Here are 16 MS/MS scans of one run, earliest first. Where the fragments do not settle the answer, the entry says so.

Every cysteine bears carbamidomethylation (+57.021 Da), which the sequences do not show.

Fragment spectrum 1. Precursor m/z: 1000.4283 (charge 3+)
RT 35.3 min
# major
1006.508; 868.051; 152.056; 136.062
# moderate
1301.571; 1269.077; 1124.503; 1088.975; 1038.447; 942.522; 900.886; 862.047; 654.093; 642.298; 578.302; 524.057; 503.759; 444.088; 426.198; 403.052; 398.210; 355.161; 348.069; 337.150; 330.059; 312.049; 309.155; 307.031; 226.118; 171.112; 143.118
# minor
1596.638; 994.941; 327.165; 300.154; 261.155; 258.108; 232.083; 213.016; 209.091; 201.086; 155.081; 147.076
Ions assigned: 261.155 is y2 | 398.210 is y3 | 642.298 is y5 | 1006.508 is y9 | 503.759 is y9++ | 171.112 is b2 | 300.154 is b3 | 578.302 is y5-CH4SO | 900.886 is y17-H3PO4++ | 994.941 is y19-H3PO4++ | 1038.447 is y20-H3PO4++ | 1088.975 is y21-H3PO4++ | 1124.503 is y22-H3PO4++ | 1301.571 is y26-H3PO4++ | 143.118 is a2 | 226.118 is internal-PGA | 258.108 is internal-GAE | 355.161 is internal-AEPG | 426.198 is internal-PGAEA
Proposed sequence: VAEPGAEATSSTGEESGS(+79.97)EHPPAVPM(+15.99)HNK (0.40); else VAEPGAEATSSTGEES(+79.97)GSEHPPAVPM(+15.99)HNK (0.30); else VAEPGAEATSS(+79.97)TGEESGSEHPPAVPM(+15.99)HNK (0.10)
Measured neutral mass: 2998.263 Da

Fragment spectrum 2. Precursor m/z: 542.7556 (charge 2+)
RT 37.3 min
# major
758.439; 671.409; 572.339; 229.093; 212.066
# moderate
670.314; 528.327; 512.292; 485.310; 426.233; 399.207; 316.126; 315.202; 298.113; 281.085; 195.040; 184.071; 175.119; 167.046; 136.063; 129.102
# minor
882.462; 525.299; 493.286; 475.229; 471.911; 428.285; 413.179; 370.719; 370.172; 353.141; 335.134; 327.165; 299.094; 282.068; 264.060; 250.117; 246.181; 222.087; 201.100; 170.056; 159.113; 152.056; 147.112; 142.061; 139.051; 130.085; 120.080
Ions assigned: 147.112 is y1 | 246.181 is y2 | 413.179 is y3 | 670.314 is y6 | 229.093 is b2 | 316.126 is b3 | 129.102 is y1-H2O | 130.085 is y1-NH3 | 315.202 is y3-H3PO4 | 428.285 is y4-H3PO4 | 485.310 is y5-H3PO4 | 572.339 is y6-H3PO4 | 671.409 is y7-H3PO4 | 758.439 is y8-H3PO4 | 212.066 is b2-NH3 | 298.113 is b3-H2O | 299.094 is b3-NH3 | 201.100 is a2
Proposed sequence: NNSVSGLS(+79.97)VK (0.99)
Molecular formula: C41H74N13O19P
Calculated monoisotopic mass: 1083.4962 Da
Bond coverage: 6 of 9
Measured neutral mass: 1083.497 Da

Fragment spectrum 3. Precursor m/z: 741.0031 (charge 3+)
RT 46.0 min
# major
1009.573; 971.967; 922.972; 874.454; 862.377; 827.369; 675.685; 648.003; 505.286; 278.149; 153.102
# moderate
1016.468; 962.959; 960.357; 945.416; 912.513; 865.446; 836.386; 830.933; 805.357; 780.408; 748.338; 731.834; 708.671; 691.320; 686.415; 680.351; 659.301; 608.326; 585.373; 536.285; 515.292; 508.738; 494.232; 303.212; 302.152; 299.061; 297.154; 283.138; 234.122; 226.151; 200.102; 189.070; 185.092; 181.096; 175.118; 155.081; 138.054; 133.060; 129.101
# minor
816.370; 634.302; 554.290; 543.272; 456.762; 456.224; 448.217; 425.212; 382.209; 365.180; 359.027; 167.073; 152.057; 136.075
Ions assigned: 175.118 is y1 | 585.373 is y5 | 686.415 is y6 | 912.513 is y8 | 456.762 is y8++ | 1009.573 is y9 | 505.286 is y9++ | 971.967 is y18++ | 608.326 is y11-H3PO4++ | 680.351 is y13-H3PO4++ | 780.408 is y15-H3PO4++ | 830.933 is y16-H3PO4++ | 874.454 is y17-H3PO4++ | 922.972 is y18-H3PO4++ | 962.959 is y18-H2O++ | 181.096 is b2-H3PO4 | 278.149 is b3-H3PO4 | 365.180 is b4-H3PO4 | 185.092 is internal-PS
Proposed sequence: T(+79.97)PPSTTVGSHS(+79.97)PPETPVLTR (0.90); else T(+79.97)PPSTTVGS(+79.97)HSPPETPVLTR (0.05)
Molecular formula: C89H147N25O37P2
Calculated monoisotopic mass: 2219.9865 Da
Bond coverage: 6 of 19
Measured neutral mass: 2219.987 Da

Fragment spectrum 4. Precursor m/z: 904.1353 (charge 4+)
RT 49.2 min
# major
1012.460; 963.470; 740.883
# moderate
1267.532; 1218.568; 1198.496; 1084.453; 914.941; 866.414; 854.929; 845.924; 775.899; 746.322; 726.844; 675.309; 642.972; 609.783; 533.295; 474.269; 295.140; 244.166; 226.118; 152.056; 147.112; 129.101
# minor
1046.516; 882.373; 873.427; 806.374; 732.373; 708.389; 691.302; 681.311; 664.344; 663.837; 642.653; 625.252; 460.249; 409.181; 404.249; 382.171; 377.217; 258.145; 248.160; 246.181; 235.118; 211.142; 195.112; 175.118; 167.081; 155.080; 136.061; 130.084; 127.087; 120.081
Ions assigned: 147.112 is y1 | 248.160 is y2 | 404.249 is y4 | 533.295 is y5 | 1218.568 is y11 | 609.783 is y11++ | 726.844 is y13++ | 1012.460 is y18++ | 675.309 is y18+++ | 882.373 is b8 | 1084.453 is b10 | 1198.496 is b11 | 129.101 is y1-H2O | 130.084 is y1-NH3 | 258.145 is y5-H2O++ | 866.414 is y16-H3PO4++ | 914.941 is y17-H3PO4++ | 963.470 is y18-H3PO4++ | 195.112 is internal-PP | 211.142 is internal-PL | 226.118 is internal-PQ | 235.118 is internal-PH
Proposed sequence: TPQMHGTEMANS(+79.97)PQPPPLS(+79.97)PHPCDVVDEGVTK (0.90)
Molecular formula: C146H231N41O56P2S3
Calculated monoisotopic mass: 3612.5126 Da
Bond coverage: 10 of 31
Measured neutral mass: 3612.512 Da

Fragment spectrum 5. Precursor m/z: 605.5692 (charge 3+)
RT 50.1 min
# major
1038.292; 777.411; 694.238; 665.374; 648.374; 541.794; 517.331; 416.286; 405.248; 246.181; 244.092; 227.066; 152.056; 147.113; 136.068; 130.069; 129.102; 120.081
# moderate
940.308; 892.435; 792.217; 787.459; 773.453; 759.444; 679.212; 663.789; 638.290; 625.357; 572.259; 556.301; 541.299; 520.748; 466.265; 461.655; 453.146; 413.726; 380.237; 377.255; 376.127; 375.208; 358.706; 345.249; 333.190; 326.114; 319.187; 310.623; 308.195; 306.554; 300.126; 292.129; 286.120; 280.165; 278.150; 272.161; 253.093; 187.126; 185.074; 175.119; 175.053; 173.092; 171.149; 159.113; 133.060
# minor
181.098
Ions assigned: 147.113 is y1 | 246.181 is y2 | 345.249 is y3 | 416.286 is y4 | 517.331 is y5 | 648.374 is y6 | 777.411 is y7 | 892.435 is y8 | 792.217 is b6 | 1038.292 is b8 | 129.102 is y1-H2O | 227.066 is b2-H3PO4 | 694.238 is b6-H3PO4 | 940.308 is b8-H3PO4 | 272.161 is internal-TAV
Proposed sequence: (+42.01)-S(+79.97)DQDHSMDEMTAVVK (0.85); else (+42.01)-SDQDHS(+79.97)MDEMTAVVK (0.15)
Molecular formula: C69H112N19O32PS2
Calculated monoisotopic mass: 1813.6900 Da
Bond coverage: 9 of 14
Measured neutral mass: 1813.686 Da

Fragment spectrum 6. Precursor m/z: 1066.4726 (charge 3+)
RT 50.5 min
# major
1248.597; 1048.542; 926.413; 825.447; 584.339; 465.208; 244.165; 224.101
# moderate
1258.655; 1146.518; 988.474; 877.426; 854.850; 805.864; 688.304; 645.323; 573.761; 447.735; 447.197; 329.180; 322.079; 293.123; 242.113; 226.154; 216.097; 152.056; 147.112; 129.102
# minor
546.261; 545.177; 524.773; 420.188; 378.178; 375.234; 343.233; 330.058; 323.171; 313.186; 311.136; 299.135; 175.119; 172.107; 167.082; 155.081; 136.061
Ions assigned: 147.112 is y1 | 244.165 is y2 | 343.233 is y3 | 584.339 is y6 | 825.447 is y9 | 1146.518 is y12 | 573.761 is y12++ | 854.850 is y18++ | 216.097 is b2 | 329.180 is b3 | 645.323 is b6 | 1248.597 is b12 | 129.102 is y1-H2O | 226.154 is y2-H2O | 447.735 is y10-H3PO4++ | 1048.542 is y12-H3PO4 | 524.773 is y12-H3PO4++ | 805.864 is y18-H3PO4++ | 926.413 is y21-H3PO4++ | 155.081 is internal-PG | 224.101 is internal-PGS-H2O | 242.113 is internal-PGS | 299.135 is internal-GSPG | 322.079 is internal-PGS(+79.97)
Proposed sequence: TNLTSQSSTTNLPGSPGS(+79.97)PGSPGS(+79.97)PGSPGSVPK (0.65); else TNLTSQSSTTNLPGSPGSPGS(+79.97)PGS(+79.97)PGSPGSVPK (0.25)
Measured neutral mass: 3196.396 Da

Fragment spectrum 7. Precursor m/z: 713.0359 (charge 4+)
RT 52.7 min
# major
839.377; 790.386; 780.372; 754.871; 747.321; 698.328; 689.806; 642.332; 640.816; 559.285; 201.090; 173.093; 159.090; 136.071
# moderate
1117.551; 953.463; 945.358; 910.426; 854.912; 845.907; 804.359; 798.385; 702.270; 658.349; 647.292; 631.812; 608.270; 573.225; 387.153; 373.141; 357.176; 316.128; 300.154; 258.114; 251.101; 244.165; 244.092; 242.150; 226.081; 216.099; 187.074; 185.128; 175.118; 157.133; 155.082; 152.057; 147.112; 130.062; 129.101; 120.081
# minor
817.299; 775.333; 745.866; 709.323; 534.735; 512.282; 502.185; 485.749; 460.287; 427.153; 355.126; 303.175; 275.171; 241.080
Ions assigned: 147.112 is y1 | 275.171 is y2 | 460.287 is y4 | 201.090 is b2 | 387.153 is b4 | 573.225 is b5 | 702.270 is b6 | 817.299 is b7 | 945.358 is b8 | 129.101 is y1-H2O | 658.349 is y6-H3PO4 | 534.735 is y9-H3PO4++ | 608.270 is y10-H3PO4++ | 689.806 is y11-H3PO4++ | 747.321 is y12-H3PO4++ | 839.377 is y14-H3PO4++ | 173.093 is a2 | 300.154 is internal-ALD | 120.081 is F immonium | 159.090 is W immonium
Proposed sequence: AEGEWEDQEALDYFS(+79.97)DKES(+79.97)GKQK (0.95)
Molecular formula: C116H171N29O51P2
Calculated monoisotopic mass: 2848.1154 Da
Bond coverage: 9 of 22
Measured neutral mass: 2848.114 Da

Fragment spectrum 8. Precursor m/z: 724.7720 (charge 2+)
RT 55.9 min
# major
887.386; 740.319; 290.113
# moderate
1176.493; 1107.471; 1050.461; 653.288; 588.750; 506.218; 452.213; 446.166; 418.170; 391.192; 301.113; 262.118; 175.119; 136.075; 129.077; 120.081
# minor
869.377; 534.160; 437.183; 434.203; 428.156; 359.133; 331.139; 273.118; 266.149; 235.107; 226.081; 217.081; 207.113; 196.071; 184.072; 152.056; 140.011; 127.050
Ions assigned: 175.119 is y1 | 391.192 is y3 | 506.218 is y4 | 653.288 is y5 | 740.319 is y6 | 887.386 is y7 | 1107.471 is y9 | 273.118 is y2-NH3 | 869.377 is y7-H2O | 1176.493 is y10-H3PO4 | 588.750 is y10-H3PO4++ | 301.113 is b4-H3PO4 | 207.113 is internal-FS-CO | 217.081 is internal-DT | 235.107 is internal-FS | 120.081 is F immonium | 136.075 is Y immonium
Proposed sequence: SSS(+79.97)GYFSFDTDR (0.95)
Molecular formula: C59H82N15O26P
Calculated monoisotopic mass: 1447.5293 Da
Bond coverage: 7 of 11
Measured neutral mass: 1447.529 Da

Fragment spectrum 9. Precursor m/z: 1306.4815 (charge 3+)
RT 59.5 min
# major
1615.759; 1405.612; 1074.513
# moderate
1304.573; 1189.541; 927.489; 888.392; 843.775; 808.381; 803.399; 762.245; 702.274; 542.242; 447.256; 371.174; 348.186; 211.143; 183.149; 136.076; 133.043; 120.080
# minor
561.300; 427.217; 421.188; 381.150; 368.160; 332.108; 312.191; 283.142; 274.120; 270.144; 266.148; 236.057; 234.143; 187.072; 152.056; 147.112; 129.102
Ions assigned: 147.112 is y1 | 234.143 is y2 | 348.186 is y3 | 447.256 is y4 | 561.300 is y5 | 803.399 is y7 | 1074.513 is y10 | 1189.541 is y11 | 1304.573 is y12 | 1405.612 is y13 | 1615.759 is y15 | 808.381 is y15++ | 888.392 is y16++ | 381.150 is b4 | 129.102 is y1-H2O | 183.149 is internal-PI-CO | 187.072 is internal-EG | 211.143 is internal-PI | 274.120 is internal-IC | 312.191 is internal-PIT | 332.108 is internal-TDD | 368.160 is internal-GYF | 371.174 is internal-ICP | 421.188 is internal-FIC | 427.217 is internal-PITD | 542.242 is internal-PITDD | 120.080 is F immonium | 133.043 is C(cam) immonium | 136.076 is Y immonium
Proposed sequence: AGHDGDS(+79.97)DGDS(+79.97)DDEEGYFICPITDDPSSNQNVNSK (0.50); else AGHDGDS(+79.97)DGDSDDEEGY(+79.97)FICPITDDPSSNQNVNSK (0.20); else AGHDGDSDGDS(+79.97)DDEEGY(+79.97)FICPITDDPSSNQNVNSK (0.20)
Measured neutral mass: 3916.423 Da

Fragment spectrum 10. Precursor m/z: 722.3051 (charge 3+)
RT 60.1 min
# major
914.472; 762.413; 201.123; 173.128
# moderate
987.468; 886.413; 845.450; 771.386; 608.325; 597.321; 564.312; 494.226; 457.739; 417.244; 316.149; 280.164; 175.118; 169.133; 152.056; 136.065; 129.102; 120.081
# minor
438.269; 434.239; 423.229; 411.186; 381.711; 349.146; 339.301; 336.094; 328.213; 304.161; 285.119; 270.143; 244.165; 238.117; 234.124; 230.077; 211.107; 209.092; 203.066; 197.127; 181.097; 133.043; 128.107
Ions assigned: 175.118 is y1 | 304.161 is y2 | 417.244 is y3 | 564.312 is y4 | 762.413 is y6 | 381.711 is y6++ | 201.123 is b2 | 316.149 is b3 | 845.450 is y7-H3PO4 | 423.229 is y7-H3PO4++ | 173.128 is a2 | 169.133 is internal-PV-CO | 197.127 is internal-PV | 203.066 is internal-DS | 336.094 is internal-GPT(+79.97) | 120.081 is F immonium | 133.043 is C(cam) immonium
Proposed sequence: TVDSQGPT(+79.97)PVCT(+79.97)PTFLER (0.70); else TVDS(+79.97)QGPTPVCT(+79.97)PTFLER (0.20)
Measured neutral mass: 2163.893 Da

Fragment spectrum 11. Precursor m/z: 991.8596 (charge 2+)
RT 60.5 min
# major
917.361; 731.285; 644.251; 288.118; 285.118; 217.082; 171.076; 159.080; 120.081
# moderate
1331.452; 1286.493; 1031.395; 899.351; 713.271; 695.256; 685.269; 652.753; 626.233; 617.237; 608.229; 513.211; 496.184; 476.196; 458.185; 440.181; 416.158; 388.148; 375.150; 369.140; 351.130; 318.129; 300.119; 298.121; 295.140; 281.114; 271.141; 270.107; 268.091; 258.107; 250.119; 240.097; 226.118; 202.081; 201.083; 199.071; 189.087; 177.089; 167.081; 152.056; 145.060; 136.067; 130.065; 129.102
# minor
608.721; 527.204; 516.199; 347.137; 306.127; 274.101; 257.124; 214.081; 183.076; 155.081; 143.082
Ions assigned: 177.089 is y2 | 306.127 is y3 | 145.060 is b2 | 347.137 is b4 | 1331.452 is b12 | 288.118 is y3-H2O | 375.150 is y4-H2O | 476.196 is y5-H2O | 416.158 is b5-H3PO4 | 513.211 is b6-H3PO4 | 644.251 is b7-H3PO4 | 731.285 is b8-H3PO4 | 917.361 is b9-H3PO4 | 1031.395 is b10-H3PO4 | 274.101 is internal-SDA | 300.119 is internal-TSE-H2O | 318.129 is internal-TSE | 388.148 is internal-NSDA
Proposed sequence: SGAMS(+79.97)PMSWNSDASTSEAS (0.85); else SGAMSPMS(+79.97)WNSDASTSEAS (0.10)
Molecular formula: C75H116N21O36PS2
Calculated monoisotopic mass: 1981.7071 Da
Bond coverage: 5 of 18
Measured neutral mass: 1981.705 Da

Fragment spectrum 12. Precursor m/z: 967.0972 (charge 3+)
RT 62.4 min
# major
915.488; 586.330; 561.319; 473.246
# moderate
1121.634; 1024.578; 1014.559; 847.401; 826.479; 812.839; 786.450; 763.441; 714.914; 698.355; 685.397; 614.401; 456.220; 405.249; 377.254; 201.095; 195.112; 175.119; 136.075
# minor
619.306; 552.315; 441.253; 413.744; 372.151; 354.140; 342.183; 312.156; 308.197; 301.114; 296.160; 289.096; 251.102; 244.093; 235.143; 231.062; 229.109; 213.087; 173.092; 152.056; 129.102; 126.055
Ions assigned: 175.119 is y1 | 473.246 is y4 | 586.330 is y5 | 685.397 is y6 | 786.450 is y7 | 915.488 is y8 | 1014.559 is y9 | 847.401 is y15++ | 342.183 is b3 | 441.253 is b4 | 698.355 is b6 | 456.220 is y4-NH3 | 244.093 is internal-QD | 301.114 is internal-GQD | 136.075 is Y immonium
Proposed sequence: MPLVEQS(+79.97)PEDSEGQDYVETVIPSNR (0.80); else MPLVEQSPEDS(+79.97)EGQDYVETVIPSNR (0.10)
Measured neutral mass: 2898.270 Da

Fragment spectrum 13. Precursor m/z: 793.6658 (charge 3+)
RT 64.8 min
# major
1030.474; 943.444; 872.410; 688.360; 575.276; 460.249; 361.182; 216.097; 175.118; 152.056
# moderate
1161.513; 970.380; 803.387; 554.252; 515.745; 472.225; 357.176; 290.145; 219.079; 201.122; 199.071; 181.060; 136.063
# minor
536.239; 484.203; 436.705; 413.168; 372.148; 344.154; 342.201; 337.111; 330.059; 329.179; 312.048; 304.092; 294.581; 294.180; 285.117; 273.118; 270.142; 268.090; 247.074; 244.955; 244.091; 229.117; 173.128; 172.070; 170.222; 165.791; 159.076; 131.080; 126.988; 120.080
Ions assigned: 175.118 is y1 | 290.145 is y2 | 361.182 is y3 | 460.249 is y4 | 575.276 is y5 | 688.360 is y6 | 803.387 is y7 | 970.380 is y8 | 216.097 is b2 | 273.118 is y2-NH3 | 344.154 is y3-NH3 | 872.410 is y8-H3PO4 | 436.705 is y8-H3PO4++ | 943.444 is y9-H3PO4 | 472.225 is y9-H3PO4++ | 1030.474 is y10-H3PO4 | 515.745 is y10-H3PO4++ | 1161.513 is y11-H3PO4 | 199.071 is b2-NH3 | 285.117 is b3-H2O | 372.148 is b4-H2O | 131.080 is internal-SA-CO | 159.076 is internal-SA | 172.070 is internal-GN | 173.128 is internal-SL-CO | 201.122 is internal-SL | 219.079 is internal-MS | 229.117 is internal-LD | 247.074 is internal-DM | 304.092 is internal-DMG | 342.201 is internal-LLD
Proposed sequence: SQSSSLLDMGNMSAS(+79.97)DLDVADR (0.99)
Molecular formula: C90H152N27O42PS2
Calculated monoisotopic mass: 2377.9767 Da
Bond coverage: 9 of 21
Measured neutral mass: 2377.976 Da

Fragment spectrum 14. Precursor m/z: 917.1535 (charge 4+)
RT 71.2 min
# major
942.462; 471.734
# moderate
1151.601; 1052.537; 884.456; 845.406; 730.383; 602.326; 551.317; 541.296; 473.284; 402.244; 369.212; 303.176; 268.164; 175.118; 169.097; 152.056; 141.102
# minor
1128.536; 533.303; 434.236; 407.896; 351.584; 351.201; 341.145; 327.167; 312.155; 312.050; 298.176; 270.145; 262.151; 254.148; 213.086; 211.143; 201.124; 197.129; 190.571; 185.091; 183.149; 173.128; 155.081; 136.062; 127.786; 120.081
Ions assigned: 175.118 is y1 | 303.176 is y2 | 402.244 is y3 | 473.284 is y4 | 602.326 is y5 | 730.383 is y6 | 845.406 is y7 | 942.462 is y8 | 471.734 is y8++ | 1128.536 is y10 | 155.081 is b2 | 551.317 is b6 | 884.456 is b9 | 1052.537 is b11 | 1151.601 is b12 | 434.236 is b5-H2O | 533.303 is b6-H2O | 141.102 is internal-PA-CO | 169.097 is internal-PA | 173.128 is internal-VT-CO | 183.149 is internal-PL-CO | 185.091 is internal-PS | 197.129 is internal-VP | 201.124 is internal-VT | 211.143 is internal-PL | 213.086 is internal-PD | 268.164 is internal-PAV | 270.145 is internal-TPA | 298.176 is internal-SPL | 312.155 is internal-PVD | 341.145 is internal-PDQ | 369.212 is internal-TPAV
Proposed sequence: GPSPLVTMTPAVPAVT(+79.97)PVDEES(+79.97)SDGEPDQEAVQR (0.40); else GPSPLVTMTPAVPAVT(+79.97)PVDEESS(+79.97)DGEPDQEAVQR (0.40); else GPSPLVTMTPAVPAVTPVDEES(+79.97)S(+79.97)DGEPDQEAVQR (0.10)
Measured neutral mass: 3664.585 Da

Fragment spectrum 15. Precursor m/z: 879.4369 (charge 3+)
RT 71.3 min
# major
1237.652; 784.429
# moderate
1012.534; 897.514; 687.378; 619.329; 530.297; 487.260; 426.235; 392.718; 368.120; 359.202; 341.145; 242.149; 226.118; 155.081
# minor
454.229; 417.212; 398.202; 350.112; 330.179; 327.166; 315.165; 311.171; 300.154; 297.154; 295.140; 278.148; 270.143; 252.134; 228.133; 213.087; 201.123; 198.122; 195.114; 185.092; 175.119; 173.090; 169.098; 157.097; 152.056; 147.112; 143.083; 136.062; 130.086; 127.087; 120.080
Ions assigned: 175.119 is y1 | 359.202 is y3 | 487.260 is y4 | 687.378 is y6 | 784.429 is y7 | 392.718 is y7++ | 897.514 is y8 | 1012.534 is y9 | 1237.652 is y12 | 619.329 is y12++ | 368.120 is b3 | 270.143 is b3-H3PO4 | 350.112 is b3-H2O | 417.212 is b4-H3PO4 | 530.297 is b5-H3PO4 | 127.087 is internal-PG-CO | 155.081 is internal-PG | 157.097 is internal-VG | 169.098 is internal-AP | 185.092 is internal-PS | 198.122 is internal-QP-CO | 201.123 is internal-TV | 226.118 is internal-QP | 228.133 is internal-VGA | 242.149 is internal-LQ | 297.154 is internal-APGA | 300.154 is internal-IEG | 315.165 is internal-SVGA | 341.145 is internal-PGAD | 426.235 is internal-PSLQ | 454.229 is internal-PGADL | 120.080 is F immonium
Proposed sequence: S(+79.97)TVFLSVGAIEGSAPGADLPSLQPSR (0.75); else ST(+79.97)VFLSVGAIEGSAPGADLPSLQPSR (0.15)
Measured neutral mass: 2635.289 Da

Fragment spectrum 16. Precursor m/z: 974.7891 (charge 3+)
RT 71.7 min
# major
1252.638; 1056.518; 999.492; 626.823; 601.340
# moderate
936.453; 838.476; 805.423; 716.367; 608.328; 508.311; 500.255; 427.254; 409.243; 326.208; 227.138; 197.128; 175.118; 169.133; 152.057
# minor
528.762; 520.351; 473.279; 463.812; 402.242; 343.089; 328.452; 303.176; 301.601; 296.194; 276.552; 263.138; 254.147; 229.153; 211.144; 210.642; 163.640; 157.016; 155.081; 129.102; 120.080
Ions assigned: 175.118 is y1 | 303.176 is y2 | 402.242 is y3 | 473.279 is y4 | 601.340 is y5 | 716.367 is y6 | 999.492 is y8 | 500.255 is y8++ | 1056.518 is y9 | 528.762 is y9++ | 1252.638 is y11 | 626.823 is y11++ | 227.138 is b2 | 326.208 is b3 | 427.254 is b4 | 936.453 is b8 | 409.243 is b4-H2O | 508.311 is b5-H2O | 838.476 is b8-H3PO4 | 155.081 is internal-PG | 169.133 is internal-PV-CO | 197.128 is internal-PV | 254.147 is internal-PVG
Proposed sequence: (+42.01)-ALVTVSRS(+79.97)PPGSGAST(+79.97)PVGPWDQAVQR (0.30); else (+42.01)-ALVTVSRS(+79.97)PPGS(+79.97)GASTPVGPWDQAVQR (0.20); else (+42.01)-ALVTVSRS(+79.97)PPGSGAS(+79.97)TPVGPWDQAVQR (0.20); else (+42.01)-ALVTVS(+79.97)RSPPGSGAST(+79.97)PVGPWDQAVQR (0.10)
Measured neutral mass: 2921.345 Da

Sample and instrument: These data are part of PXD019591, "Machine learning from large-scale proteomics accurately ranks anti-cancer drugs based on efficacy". The specimen is from Homo sapiens. Recorded for this sample: material: cancer cell line. Digestion protease: trypsin. Data were collected on Q Exactive Plus.